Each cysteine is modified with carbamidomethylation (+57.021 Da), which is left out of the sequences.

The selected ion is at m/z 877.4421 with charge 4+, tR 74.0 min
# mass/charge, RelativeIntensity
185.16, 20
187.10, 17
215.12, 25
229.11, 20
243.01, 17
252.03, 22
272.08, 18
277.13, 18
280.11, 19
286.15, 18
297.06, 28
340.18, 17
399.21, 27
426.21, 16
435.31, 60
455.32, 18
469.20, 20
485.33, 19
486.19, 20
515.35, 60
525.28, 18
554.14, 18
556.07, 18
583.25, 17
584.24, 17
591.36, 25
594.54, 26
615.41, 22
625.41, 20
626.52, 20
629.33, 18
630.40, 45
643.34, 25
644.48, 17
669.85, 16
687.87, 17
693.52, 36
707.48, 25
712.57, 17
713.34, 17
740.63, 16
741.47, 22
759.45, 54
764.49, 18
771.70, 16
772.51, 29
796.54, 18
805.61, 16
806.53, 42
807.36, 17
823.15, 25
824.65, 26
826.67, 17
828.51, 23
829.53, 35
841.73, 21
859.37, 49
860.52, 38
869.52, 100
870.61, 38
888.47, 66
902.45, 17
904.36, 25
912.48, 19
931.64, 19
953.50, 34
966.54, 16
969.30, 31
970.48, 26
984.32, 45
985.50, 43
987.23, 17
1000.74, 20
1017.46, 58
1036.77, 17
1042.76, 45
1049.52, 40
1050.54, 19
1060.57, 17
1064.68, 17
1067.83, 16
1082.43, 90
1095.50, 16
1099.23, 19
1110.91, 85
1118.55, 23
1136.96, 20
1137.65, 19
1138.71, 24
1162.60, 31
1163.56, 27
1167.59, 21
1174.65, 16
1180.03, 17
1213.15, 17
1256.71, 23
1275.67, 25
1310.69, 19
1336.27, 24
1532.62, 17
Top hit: IPPNATLVFEVELFEFKGEDLTEEEDGGIIR
Assignment confidence: 0.99
PTMs: none
Formula: C159H244N36O53
Calculated mass: 3505.7504 Da
Share of listed intensity explained: 22%
Backbone bonds with an ion: 15 of 30
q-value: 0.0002
From protein: Peptidyl-prolyl cis-trans isomerase FKBP4 (FKBP4, Q02790)
Residues: 122-152
Precursor neutral mass: 3505.739 Da
Assigned peaks: y5 515.35 | y6 +D 630.40 | y7 +E 759.45 | y8 +E 888.47 | y9 +E 1017.46 | y10 +T 1118.55 | y14 1532.62 | y17²⁺ +EFK 969.30 | y18²⁺ +F 1042.76 | y19²⁺ +L 1099.23 | y21²⁺ +VE 1213.15 | b7 707.48 | b8 +V 806.53 | b9 +F 953.50 | b12 +EVE 1310.69 | b20²⁺ 1138.71 | b8+i 807.36

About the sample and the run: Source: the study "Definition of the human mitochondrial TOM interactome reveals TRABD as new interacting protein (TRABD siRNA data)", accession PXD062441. The sample originates from Homo sapiens. The sample: strain: HEK293 Flp-In T-REx; material: whole cell lysate; medium: SILAC DMEM high glucose with 10% dialyzed FBS; time: 72 h after siRNA transfection; silac mix: TRABD siRNA versus non-targeting siRNA. Protease used: trypsin. Tandem mass spectra were obtained on Orbitrap Ascend by means of HCD fragmentation. Low-resolution MS/MS; allow 0.5 m/z on fragment masses.